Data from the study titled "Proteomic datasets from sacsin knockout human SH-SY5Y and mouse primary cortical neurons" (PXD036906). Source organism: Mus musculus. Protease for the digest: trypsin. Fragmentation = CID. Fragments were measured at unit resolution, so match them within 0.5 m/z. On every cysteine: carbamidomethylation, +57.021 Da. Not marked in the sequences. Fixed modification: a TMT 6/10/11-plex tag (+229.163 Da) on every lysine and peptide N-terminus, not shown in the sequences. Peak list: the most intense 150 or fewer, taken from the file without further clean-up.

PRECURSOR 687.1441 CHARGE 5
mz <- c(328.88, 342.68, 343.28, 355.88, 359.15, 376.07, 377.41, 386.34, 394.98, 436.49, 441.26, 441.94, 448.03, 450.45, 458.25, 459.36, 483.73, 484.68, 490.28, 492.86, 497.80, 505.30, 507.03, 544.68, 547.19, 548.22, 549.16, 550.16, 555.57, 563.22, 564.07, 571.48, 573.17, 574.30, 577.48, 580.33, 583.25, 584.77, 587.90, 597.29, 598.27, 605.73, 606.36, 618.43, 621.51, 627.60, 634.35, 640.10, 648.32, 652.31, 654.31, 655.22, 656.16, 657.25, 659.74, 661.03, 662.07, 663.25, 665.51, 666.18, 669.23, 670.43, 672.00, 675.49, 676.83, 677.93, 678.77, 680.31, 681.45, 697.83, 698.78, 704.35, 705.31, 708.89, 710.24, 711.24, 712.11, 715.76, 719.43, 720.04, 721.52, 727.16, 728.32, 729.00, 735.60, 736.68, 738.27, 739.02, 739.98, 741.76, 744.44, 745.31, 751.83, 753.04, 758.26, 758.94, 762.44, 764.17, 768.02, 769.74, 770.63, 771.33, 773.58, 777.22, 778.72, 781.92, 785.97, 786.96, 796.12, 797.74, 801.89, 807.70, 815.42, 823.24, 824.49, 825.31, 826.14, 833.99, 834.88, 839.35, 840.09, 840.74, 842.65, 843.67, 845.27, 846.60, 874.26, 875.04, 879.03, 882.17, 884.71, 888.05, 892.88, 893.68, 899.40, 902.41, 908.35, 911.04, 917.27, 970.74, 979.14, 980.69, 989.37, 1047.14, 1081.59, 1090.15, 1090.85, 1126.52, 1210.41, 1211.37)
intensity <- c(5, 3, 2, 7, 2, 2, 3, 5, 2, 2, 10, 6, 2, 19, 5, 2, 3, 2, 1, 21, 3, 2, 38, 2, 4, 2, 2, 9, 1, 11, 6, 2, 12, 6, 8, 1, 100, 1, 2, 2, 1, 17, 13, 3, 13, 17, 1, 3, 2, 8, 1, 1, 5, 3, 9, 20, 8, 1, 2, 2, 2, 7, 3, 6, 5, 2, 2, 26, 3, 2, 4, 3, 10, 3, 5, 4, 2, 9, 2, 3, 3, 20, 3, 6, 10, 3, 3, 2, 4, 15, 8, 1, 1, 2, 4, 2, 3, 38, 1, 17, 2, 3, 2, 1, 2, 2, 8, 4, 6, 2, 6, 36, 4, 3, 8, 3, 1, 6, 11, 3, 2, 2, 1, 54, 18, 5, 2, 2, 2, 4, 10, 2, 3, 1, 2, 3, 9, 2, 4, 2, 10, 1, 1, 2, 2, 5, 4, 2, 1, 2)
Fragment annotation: {"583.25": "y16(3+)", "843.67": "b13(2+)", "507.03": "b7(2+)", "807.70": "y22(3+)", "727.16": "y20(3+)", "450.45": "b6(2+)", "845.27": "y23(3+)", "605.73": "y11(2+)", "627.60": "b9(2+)", "769.74": "y21(3+)", "741.76": "b18(3+)", "621.51": "y17(3+)", "573.17": "y5", "563.22": "b8(2+)", "979.14": "b16(2+)", "441.26": "y4-NH3 or b6-H2O(2+)", "884.71": "b22(3+) or b14-NH3(2+)", "550.16": "y15(3+)", "908.35": "b23(3+)", "659.74": "y18(3+)", "824.49": "y15(2+)", "458.25": "y4", "771.33": "b5", "459.36": "y4 iso1"}
Proposed sequence: LFGHSQLLQSDDDVGDHQPFANAHDVLAR, probability 0.99
Modified residues: only the fixed ones
Chemical formula: C147[13C]4H228N43[15N]O48
Theoretical neutral mass: 3430.6857 Da
Precursor error: -0.5 ppm
Intensity explained: 48%
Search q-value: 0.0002
Species: Mus musculus